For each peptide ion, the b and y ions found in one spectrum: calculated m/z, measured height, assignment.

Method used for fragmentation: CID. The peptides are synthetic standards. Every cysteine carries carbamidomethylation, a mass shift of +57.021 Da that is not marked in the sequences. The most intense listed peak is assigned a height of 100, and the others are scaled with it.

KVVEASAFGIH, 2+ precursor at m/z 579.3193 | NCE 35
228.171 8 b2
269.161 4 y2
316.164 2 y6^2
326.182 10 y3
327.239 10 b3
456.282 9 b4
465.738 2 y9^2
473.251 14 y4
515.272 2 y10^2
527.319 11 b5
544.288 11 y5
614.351 6 b6
631.320 28 y6
685.388 9 b7
702.357 38 y7
831.400 42 y8
832.456 26 b8
889.478 10 b9
930.468 100 y9
1002.562 78 b10
1029.536 49 y10

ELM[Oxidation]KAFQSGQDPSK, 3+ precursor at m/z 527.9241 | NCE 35
331.198 13 y3
359.672 30 y7^2
368.689 10 b6^2
423.701 73 y8^2
432.718 7 b7^2
446.225 7 y4
497.235 7 y9^2
518.264 20 b4
574.283 10 y5
596.801 20 y11^2
631.305 27 y6
670.319 17 y12^2
718.337 100 y7
846.395 17 y8

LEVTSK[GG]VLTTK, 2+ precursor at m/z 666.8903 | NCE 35
243.134 33 b2
248.160 10 y2
342.202 10 b3
349.208 44 y3
443.250 7 b4
445.769 6 y7^2
462.292 32 y4
496.293 8 y8^2
530.282 7 b5
543.314 2 b9^2
545.827 100 y9^2
561.361 26 y5
610.348 48 y10^2
772.420 10 b6
803.499 19 y6
871.488 22 b7
890.531 42 y7
984.572 44 b8
991.578 76 y8
1085.620 13 b9
1090.647 37 y9
1186.668 7 b10

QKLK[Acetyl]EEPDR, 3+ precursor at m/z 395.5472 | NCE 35
129.084 2 b2^2
175.119 18 y1
194.103 21 y3^2
258.624 9 y4^2
270.679 5 b4^2
290.146 6 y2
323.146 2 y5^2
335.200 6 b5^2
370.245 5 b3
387.199 100 y3
408.198 3 y6^2
464.740 8 y7^2
505.761 4 b8^2
516.241 16 y4
528.788 8 y8^2
540.350 2 b4
645.284 9 y5
669.393 1 b5
798.436 2 b6

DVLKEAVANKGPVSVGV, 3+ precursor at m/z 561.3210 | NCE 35
175.108 10 y2
215.103 2 b2
274.176 4 y3
328.187 1 b3
361.208 10 y4
378.219 1 b7^2
413.737 3 b8^2
428.748 1 y9^2
456.282 2 b4
464.267 8 y10^2
470.759 2 b9^2
513.801 2 y11^2
534.806 9 b10^2
613.841 1 y13^2
614.351 14 y7
656.361 7 b6
661.377 41 b13^2
677.888 1 y14^2
704.893 23 b14^2
734.430 11 y15^2
742.446 2 y8
754.428 86 b15^2
755.430 100 b7
782.938 44 b16^2
783.964 55 y16^2
826.467 6 b8
856.489 4 y9
927.526 1 y10
940.510 6 b9

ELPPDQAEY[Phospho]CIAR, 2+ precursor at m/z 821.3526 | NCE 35
519.271 1 y4
680.325 1 b6
700.289 100 y11^2
756.831 11 y12^2
762.300 2 y5
891.343 1 y6
962.380 3 y7
1302.518 1 y10

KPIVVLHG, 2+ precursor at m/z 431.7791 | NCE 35
213.098 24 y2
219.657 1 b4^2
226.155 11 b2
269.192 3 b5^2
319.205 7 y6^2
326.182 14 y3
339.239 7 b3
367.732 99 y7^2
394.263 100 b7^2
425.251 17 y4
438.307 5 b4
524.319 29 y5
537.376 7 b5
637.403 25 y6
650.460 42 b6
734.456 100 y7

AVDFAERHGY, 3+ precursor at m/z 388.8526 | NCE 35
171.113 7 b2
366.675 2 y6^2
440.209 4 y7^2
497.723 100 y8^2
547.257 5 y9^2

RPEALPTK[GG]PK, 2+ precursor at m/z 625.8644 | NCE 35
244.166 35 y2
254.161 9 b2
383.204 8 b3
454.241 5 b4
486.303 7 y3
504.285 5 b8^2
547.814 2 y9^2
552.812 3 b9^2
567.325 43 b5
587.351 4 y4
664.378 1 b6
684.404 20 y5
765.425 14 b7
797.488 3 y6
868.525 10 y7
997.568 8 y8
1007.563 100 b8
1094.620 10 y9

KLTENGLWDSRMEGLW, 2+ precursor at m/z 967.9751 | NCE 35
318.181 1 y2
472.277 3 b4
497.227 2 y8^2
504.245 6 y4
586.320 3 b5
635.286 2 y5
643.341 2 b6
646.808 1 y10^2
650.836 2 b11^2
675.319 2 y11^2
716.356 4 b12^2
756.425 9 b7
780.877 30 b13^2
791.387 9 y6
796.862 1 y13^2
809.388 10 b14^2
847.386 3 y14^2
865.930 78 b15^2
878.419 100 y7
903.928 8 y15^2
942.504 10 b8
993.446 26 y8
1057.531 59 b9
1144.563 2 b10
1179.525 40 y9
1292.609 10 y10
1300.664 5 b11
1349.631 21 y11
1431.705 2 b12
1463.674 18 y12
1560.748 2 b13
1592.716 6 y13
1693.764 13 y14
1806.848 4 y15

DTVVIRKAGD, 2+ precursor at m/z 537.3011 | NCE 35
191.066 1 y2
217.082 7 b2
262.103 7 y3
316.150 9 b3
330.195 3 y6^2
342.706 3 b6^2
379.730 21 y7^2
390.198 7 y4
406.753 9 b7^2
415.219 11 b4
429.264 44 y8^2
442.272 26 b8^2
470.782 63 b9^2
479.788 97 y9^2
528.303 100 b5
546.299 17 y5
659.383 30 y6
684.404 10 b6
758.452 37 y7
812.499 14 b7
857.520 10 y8
883.536 1 b8
940.557 3 b9